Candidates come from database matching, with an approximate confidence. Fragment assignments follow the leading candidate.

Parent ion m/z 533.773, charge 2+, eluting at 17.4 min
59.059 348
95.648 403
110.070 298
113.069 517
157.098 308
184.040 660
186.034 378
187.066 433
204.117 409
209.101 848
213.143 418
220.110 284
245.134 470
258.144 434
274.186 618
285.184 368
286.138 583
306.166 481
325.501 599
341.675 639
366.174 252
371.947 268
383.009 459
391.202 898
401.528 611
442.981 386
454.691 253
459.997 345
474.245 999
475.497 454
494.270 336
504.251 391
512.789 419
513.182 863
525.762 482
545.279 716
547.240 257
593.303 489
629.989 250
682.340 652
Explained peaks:
* 110.070 = imm. H
* 157.098 = b2
* 258.144 = a3
* 286.138 = b3
* 341.675 = y6^2+
* 391.202 = y7^2+
* 474.245 = y4
* 504.251 = b5-18
* 545.279 = y5
* 593.303 = b6
* 682.340 = y6
Call: VGEVHAGNQR - very high, 98%
Explained intensity: 33% | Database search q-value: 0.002 | Organism: Haloferax mediterranei | Order not fixed by the main ion series: V1-G2, G7-R10

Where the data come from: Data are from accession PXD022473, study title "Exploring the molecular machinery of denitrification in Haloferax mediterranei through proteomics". Sample organism: Haloferax mediterranei ATCC 33500. Sample conditions: strain: R-4 (ATCC 33500); material: membrane fraction (detergent micelles); genotype: wild type; treatment: anaerobic with 50 mM nitrate (denitrifying); time: 6 days anaerobic incubation; medium: 20% salt water with 0.5% yeast extract; extract: Triton X-100 solubilised membrane proteins; method: reversed-phase peptide LC, positive ESI QTOF, Auto MS/MS. Digestion enzyme: trypsin. The fragmentation method was CID.